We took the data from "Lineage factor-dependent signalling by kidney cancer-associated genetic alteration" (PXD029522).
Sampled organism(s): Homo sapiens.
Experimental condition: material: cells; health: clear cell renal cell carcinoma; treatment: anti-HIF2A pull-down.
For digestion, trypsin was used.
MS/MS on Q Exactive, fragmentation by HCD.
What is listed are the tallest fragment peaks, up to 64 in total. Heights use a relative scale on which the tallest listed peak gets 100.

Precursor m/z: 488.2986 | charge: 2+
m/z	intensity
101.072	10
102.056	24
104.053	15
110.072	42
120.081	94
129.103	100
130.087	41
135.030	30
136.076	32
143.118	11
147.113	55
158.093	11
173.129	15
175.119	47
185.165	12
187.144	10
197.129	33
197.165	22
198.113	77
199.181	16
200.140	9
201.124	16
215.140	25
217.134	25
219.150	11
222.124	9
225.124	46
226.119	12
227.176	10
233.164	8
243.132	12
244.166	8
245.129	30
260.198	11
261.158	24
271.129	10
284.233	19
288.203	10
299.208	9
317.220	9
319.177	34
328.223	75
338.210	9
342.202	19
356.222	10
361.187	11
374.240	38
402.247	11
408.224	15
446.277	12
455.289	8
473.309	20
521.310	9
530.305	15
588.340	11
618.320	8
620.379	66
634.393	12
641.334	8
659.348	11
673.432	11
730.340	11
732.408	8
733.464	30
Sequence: ELLVIFNK [confident]
Elemental formula: C47H78N10O12 | Error: +2.6 ppm | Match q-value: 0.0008 | From protein: Cell growth-regulating nucleolar protein (LYAR, Q9NX58) | Location: 353-360 | Protein's organism: Homo sapiens | Specificity: one end was not made by the enzyme
Matched peaks:
101.072	10	unassigned
102.056	24	a1
104.053	15	unassigned
110.072	42	unassigned
120.081	94	Imm-F
129.103	100	y1-H2O
130.087	41	y1-NH3
135.030	30	unassigned
136.076	32	unassigned
143.118	11	unassigned
147.113	55	y1
158.093	11	unassigned
173.129	15	unassigned
175.119	47	unassigned
185.165	12	unassigned
187.144	10	unassigned
197.129	33	unassigned
197.165	22	unassigned
198.113	77	unassigned
199.181	16	unassigned
200.140	9	unassigned
201.124	16	unassigned
215.140	25	a2
217.134	25	unassigned
219.150	11	unassigned
222.124	9	unassigned
225.124	46	b2-H2O
226.119	12	unassigned
227.176	10	unassigned
233.164	8	unassigned
243.132	12	b2
244.166	8	unassigned
245.129	30	unassigned
260.198	11	unassigned
261.158	24	y2
271.129	10	unassigned
284.233	19	unassigned
288.203	10	unassigned
299.208	9	unassigned
317.220	9	unassigned
319.177	34	unassigned
328.223	75	a3
338.210	9	b3-H2O
342.202	19	unassigned
356.222	10	b3
361.187	11	unassigned
374.240	38	unassigned
402.247	11	unassigned
408.224	15	y3
446.277	12	unassigned
455.289	8	b4
473.309	20	unassigned
521.310	9	y4
530.305	15	unassigned
588.340	11	unassigned
618.320	8	unassigned
620.379	66	y5
634.393	12	unassigned
641.334	8	unassigned
659.348	11	unassigned
673.432	11	unassigned
730.340	11	unassigned
732.408	8	unassigned
733.464	30	y6